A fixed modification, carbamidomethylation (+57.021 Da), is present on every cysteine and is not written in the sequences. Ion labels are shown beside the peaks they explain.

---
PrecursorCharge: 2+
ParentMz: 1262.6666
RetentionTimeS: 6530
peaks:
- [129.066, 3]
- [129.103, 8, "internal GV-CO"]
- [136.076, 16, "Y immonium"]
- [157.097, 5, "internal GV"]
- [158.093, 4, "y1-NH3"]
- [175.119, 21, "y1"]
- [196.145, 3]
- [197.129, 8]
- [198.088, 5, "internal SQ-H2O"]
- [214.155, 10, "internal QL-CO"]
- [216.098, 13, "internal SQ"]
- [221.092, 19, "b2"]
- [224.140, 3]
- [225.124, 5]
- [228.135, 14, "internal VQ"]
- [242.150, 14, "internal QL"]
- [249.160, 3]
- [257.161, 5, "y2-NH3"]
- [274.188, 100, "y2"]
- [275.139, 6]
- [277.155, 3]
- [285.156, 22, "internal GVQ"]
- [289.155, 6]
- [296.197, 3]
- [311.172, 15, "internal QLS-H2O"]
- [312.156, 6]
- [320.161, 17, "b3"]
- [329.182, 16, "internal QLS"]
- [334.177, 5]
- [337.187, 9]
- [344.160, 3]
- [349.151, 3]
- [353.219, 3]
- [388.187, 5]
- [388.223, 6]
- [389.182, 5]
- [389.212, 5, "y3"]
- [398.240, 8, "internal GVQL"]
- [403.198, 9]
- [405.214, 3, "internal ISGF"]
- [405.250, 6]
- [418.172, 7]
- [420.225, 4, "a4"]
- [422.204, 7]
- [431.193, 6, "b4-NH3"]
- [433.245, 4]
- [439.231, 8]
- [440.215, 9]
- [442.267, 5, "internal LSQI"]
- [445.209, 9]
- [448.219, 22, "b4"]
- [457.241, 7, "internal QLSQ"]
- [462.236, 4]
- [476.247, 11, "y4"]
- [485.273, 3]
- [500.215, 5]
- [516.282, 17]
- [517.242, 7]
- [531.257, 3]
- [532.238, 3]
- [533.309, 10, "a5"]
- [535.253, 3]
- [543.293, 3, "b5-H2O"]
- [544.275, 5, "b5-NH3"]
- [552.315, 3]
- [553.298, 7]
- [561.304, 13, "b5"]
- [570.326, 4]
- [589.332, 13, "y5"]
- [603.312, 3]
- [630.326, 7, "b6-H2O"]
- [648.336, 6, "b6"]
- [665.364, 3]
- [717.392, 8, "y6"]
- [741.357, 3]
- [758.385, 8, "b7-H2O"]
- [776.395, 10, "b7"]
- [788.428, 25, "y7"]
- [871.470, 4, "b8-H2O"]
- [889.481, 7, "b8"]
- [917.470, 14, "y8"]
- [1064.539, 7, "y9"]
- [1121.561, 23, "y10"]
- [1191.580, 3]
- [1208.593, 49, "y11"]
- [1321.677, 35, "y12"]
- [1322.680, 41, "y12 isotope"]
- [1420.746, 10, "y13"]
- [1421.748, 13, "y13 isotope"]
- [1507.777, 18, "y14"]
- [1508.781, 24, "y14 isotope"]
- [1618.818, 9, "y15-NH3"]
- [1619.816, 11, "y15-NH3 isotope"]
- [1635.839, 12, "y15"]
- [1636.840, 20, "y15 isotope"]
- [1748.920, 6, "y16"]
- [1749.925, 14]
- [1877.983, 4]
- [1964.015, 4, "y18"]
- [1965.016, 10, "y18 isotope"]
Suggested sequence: YGVQLSQIQSVISGFEAQLSDVR, probability 0.90
Modifications: none | Monoisotopic mass: 2523.2969 Da | Precursor error: +8.6 ppm | Share of listed intensity explained: 77% | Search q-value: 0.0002 | Protein's organism: Mus musculus | Measured neutral mass: 2523.319 Da | Order not shown by the fragments: Y1-G2

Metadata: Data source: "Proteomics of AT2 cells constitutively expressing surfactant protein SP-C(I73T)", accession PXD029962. The sample is from Mus musculus. AT2 cells isolated, proteins extracted by MPLEx, reduced, alkylated, trypsin digested, C18 desalted; nanoLC (70 cm C18) on Q Exactive HF-X, data-dependent HCD, label-free. Conditions of this sample: strain: C57BL/6J; material: isolated lung alveolar type 2 cells; genotype: wild type (WT/CreERT). Proteins were cut into peptides with trypsin. These are HCD spectra.